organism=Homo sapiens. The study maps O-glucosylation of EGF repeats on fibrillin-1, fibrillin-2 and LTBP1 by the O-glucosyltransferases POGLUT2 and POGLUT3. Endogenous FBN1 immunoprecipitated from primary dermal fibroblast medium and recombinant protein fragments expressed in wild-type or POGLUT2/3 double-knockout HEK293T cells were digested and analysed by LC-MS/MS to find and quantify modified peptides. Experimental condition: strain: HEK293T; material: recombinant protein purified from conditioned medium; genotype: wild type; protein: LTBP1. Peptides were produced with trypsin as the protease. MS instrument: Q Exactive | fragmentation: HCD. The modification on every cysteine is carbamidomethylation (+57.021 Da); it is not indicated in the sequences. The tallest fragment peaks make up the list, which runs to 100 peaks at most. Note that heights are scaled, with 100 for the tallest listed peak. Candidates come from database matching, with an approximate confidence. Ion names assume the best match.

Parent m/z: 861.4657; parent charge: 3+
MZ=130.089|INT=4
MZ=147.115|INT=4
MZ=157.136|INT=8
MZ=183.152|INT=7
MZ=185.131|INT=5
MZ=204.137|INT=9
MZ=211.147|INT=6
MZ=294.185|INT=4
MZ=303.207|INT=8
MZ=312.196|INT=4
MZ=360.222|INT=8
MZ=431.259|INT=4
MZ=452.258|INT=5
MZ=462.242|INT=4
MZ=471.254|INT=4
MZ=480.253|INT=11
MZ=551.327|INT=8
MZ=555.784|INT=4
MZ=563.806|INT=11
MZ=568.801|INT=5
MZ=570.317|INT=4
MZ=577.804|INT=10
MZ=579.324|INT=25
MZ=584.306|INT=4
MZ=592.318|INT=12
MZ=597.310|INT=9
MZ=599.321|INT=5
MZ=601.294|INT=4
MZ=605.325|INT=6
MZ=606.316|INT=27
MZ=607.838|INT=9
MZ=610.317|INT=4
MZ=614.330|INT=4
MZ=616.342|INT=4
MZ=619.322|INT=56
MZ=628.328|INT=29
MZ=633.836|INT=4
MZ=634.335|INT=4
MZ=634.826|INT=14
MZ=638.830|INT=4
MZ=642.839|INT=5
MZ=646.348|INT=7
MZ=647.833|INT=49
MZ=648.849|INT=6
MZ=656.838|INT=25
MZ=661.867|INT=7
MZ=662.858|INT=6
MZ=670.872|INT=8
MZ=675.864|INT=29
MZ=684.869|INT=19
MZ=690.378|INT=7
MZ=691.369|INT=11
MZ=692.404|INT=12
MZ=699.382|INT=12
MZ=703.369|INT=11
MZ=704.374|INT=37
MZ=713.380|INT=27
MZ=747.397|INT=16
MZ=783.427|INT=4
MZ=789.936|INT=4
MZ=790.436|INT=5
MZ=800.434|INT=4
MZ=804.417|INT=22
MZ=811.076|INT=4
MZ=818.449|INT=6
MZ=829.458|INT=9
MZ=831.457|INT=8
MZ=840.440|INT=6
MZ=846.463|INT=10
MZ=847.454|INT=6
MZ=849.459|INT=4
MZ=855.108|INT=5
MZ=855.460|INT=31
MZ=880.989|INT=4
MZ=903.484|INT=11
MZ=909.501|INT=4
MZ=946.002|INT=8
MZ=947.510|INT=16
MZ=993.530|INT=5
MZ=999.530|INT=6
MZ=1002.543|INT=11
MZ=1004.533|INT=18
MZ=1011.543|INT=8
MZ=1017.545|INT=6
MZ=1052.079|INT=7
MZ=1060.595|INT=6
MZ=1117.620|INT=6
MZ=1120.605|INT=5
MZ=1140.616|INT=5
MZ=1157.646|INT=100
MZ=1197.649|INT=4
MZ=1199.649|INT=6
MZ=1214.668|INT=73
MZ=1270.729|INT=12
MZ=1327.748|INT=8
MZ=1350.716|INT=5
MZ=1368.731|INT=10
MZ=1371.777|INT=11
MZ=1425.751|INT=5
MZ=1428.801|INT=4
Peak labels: nothing assigned
Top hit: unknown
Precursor neutral mass: 2581.375 Da